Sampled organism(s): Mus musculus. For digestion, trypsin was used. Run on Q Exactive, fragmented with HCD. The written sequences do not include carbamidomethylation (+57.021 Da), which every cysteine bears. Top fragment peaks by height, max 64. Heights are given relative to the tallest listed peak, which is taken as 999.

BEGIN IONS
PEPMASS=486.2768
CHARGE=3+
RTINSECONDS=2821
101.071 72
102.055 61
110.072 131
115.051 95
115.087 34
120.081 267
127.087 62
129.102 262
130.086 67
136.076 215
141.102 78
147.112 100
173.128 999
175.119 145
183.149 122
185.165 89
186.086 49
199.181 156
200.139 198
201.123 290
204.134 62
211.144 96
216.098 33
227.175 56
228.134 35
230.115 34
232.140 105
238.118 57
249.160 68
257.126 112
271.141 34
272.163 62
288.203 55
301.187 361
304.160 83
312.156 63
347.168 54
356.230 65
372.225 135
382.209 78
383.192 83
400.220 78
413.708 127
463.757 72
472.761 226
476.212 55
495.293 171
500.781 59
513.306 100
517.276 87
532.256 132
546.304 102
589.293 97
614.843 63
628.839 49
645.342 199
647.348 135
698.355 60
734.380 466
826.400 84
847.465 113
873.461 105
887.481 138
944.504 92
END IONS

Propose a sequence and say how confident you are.
QSLALPLSTK(gg)ER
Estimated probability: 99%
Other possibilities: none close

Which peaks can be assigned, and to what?
- y5, 734.380
- a3, 301.187
- y7^2+, 472.761
- b5-18, 495.293
- y1, 175.119
- a4, 372.225
- y4, 647.348
- y6, 847.465
- y3, 546.304
- b5, 513.306
- y2, 304.160
- b4-17, 383.192
- b4-18, 382.209
- b4, 400.220
- y7-18^2+, 463.757
- a1, 101.071
- b3-17, 312.156
- internal SLA, 272.163
- immonium E, 102.055
- b2, 216.098

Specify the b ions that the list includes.
b2, b4 and b5.